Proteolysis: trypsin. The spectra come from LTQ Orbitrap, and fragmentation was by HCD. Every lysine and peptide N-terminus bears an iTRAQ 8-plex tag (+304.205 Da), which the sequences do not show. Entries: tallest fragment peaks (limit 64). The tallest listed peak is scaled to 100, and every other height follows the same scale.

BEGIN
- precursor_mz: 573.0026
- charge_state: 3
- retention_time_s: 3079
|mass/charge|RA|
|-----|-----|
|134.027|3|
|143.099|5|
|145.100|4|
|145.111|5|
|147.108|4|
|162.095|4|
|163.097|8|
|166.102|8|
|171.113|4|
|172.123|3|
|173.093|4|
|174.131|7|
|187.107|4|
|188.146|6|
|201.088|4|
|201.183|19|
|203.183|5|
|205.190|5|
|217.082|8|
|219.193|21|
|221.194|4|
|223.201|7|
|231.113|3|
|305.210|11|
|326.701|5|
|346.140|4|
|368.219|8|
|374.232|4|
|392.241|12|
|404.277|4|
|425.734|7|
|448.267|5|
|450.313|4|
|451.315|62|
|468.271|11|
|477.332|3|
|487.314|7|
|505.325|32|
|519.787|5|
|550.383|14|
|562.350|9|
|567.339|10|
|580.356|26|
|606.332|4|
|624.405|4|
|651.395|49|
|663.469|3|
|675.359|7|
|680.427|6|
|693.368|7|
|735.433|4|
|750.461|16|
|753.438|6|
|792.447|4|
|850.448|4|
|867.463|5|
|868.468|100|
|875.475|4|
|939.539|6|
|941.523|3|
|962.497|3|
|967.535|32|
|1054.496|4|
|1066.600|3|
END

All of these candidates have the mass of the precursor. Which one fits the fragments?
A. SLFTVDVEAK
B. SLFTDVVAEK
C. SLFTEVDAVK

B fits best.

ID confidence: 99%
Explained peaks:
868.468	b_5
451.315	y_1
651.395	y_3
967.535	b_6
505.325	b_2
580.356	y_2
750.461	y_4
392.241	b_1
305.210	intact tag
562.350	y_2-H2O
217.082	internal TD
487.314	b_2-H2O
939.539	a_6
753.438	b_4
171.113	internal VA
201.088	internal AE
850.448	b_5-H2O
173.093	internal AE-CO
735.433	b_4-H2O
477.332	a_2
1066.600	b_7